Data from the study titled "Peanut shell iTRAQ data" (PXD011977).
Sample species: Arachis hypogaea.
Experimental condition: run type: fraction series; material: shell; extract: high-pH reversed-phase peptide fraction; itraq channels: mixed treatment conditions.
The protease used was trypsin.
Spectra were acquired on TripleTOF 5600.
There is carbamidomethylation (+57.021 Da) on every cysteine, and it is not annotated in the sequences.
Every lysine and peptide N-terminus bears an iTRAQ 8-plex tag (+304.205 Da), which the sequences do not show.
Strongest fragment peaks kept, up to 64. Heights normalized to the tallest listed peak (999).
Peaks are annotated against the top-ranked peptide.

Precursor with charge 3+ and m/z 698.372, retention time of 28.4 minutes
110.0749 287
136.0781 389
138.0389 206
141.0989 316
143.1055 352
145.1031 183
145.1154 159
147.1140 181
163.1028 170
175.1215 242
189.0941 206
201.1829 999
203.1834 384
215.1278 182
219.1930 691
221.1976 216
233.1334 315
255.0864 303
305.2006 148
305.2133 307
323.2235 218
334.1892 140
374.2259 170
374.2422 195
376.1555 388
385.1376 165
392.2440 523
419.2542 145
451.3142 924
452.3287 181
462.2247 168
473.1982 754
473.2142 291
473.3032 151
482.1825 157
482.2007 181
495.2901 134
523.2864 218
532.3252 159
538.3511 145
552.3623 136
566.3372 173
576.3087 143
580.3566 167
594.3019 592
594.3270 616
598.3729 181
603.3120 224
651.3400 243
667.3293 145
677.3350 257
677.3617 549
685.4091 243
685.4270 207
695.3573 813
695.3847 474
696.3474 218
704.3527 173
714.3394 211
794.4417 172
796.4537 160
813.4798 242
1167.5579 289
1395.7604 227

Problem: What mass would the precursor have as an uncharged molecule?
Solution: 2092.094 Da, the result of (m/z minus 1.00728) times 3.

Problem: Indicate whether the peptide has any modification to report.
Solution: Negative.

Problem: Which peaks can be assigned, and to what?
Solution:
- y1 +K, 451.3142
- y3 +SF, 685.4270
- y4 +Q, 813.4798
- b1 +S, 392.2440
- b2 +M, 523.2864
- b3 +A, 594.3270
- b4 +T, 695.3573
- b8, 1167.5579
- y4-NH3, 796.4537
- b3-H2O, 576.3087
- b4-H2O, 677.3617
- a2, 495.2901
- a3, 566.3372
- imm(Y), 136.0781
- cleaved tag, 305.2133

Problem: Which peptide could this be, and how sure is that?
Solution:
* SMATPPYDLQSFK, 98%

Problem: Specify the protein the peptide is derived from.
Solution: Thiamine biosynthetic enzyme (Q06H36), residues 46 to 58 (not unique: other genes encoding it, 1).

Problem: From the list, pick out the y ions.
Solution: y1, y3 and y4.